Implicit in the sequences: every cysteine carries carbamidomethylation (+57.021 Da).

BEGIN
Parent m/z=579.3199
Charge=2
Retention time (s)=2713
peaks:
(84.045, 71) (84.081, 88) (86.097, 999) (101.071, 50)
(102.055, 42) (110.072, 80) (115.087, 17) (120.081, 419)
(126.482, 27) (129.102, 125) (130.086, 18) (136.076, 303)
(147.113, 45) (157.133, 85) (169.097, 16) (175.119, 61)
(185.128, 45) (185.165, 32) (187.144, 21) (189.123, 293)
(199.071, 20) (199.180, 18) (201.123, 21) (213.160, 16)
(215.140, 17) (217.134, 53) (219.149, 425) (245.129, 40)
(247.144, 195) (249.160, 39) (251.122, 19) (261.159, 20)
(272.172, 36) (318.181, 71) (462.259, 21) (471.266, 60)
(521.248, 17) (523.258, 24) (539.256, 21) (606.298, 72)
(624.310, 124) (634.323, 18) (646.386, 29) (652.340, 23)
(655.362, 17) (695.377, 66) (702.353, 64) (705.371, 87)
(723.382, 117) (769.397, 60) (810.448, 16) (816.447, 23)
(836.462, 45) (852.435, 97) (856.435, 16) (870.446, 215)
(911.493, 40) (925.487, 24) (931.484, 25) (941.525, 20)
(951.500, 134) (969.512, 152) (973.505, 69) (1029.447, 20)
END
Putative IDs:
1) FVALSHNTVIG: near certain
Elemental formula: C53H84N14O15; Monoisotopic mass: 1156.6241 Da; Matched intensity: 62%; Bonds covered: 6 of 10; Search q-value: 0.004; Protein: Aspartate-semialdehyde dehydrogenase (SMACR_01246, A0A8S8ZET6); Residues: 334-344; Peptide ends: one end was not made by the enzyme
Peak labels:
imm(L/I) 86.097
imm(H) 110.072
imm(F) 120.081
internal-AL-CO 157.133
internal-AL 185.128
internal-VI-CO 185.165
y2 189.123
internal-LS 201.123
internal-VI 213.160
a2 219.149
b2 247.144
b3 318.181
b6 655.362
b7 769.397
b8-H2O 852.435
b8 870.446
y9 911.493
a9 941.525
b9-H2O 951.500
b9 969.512

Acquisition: In terms of species, the sample is from Sordaria macrospora. Conditions of this sample: strain: R19027 (wild type); genotype: wild type; genome: PRJNA391581; material: mycelium; time: 7 days; medium: BMM liquid medium; method: trypsin digestion, pH 8. The sample was digested using trypsin.